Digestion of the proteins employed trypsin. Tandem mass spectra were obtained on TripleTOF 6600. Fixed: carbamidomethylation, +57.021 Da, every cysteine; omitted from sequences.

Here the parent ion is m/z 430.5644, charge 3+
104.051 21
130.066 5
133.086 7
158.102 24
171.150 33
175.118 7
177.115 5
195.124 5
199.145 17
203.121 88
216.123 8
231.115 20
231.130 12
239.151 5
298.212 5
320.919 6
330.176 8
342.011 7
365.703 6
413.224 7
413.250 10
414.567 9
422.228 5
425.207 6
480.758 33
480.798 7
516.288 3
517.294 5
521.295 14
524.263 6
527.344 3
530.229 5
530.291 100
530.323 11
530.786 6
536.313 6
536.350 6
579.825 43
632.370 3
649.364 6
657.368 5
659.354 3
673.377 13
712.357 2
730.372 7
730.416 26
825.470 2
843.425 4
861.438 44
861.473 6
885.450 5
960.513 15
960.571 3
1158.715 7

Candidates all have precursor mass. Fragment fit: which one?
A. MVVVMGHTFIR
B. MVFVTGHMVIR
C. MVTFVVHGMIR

A, sequence MVVVMGHTFIR.

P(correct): 99%
Ions assigned:
ion	m/z
y(1)	175.118
y(4)	536.313
y(5)	673.377
y(6) 2+	365.703
y(7)	861.438
y(8)	960.513
y(8) 2+	480.758
y(9) 2+	530.291
y(10) 2+	579.825
b(2)	231.115
y(7)-H2O	843.425
a(2)	203.121
int VV-CO	171.150
int VV	199.145
int VVV	298.212
immonium M	104.051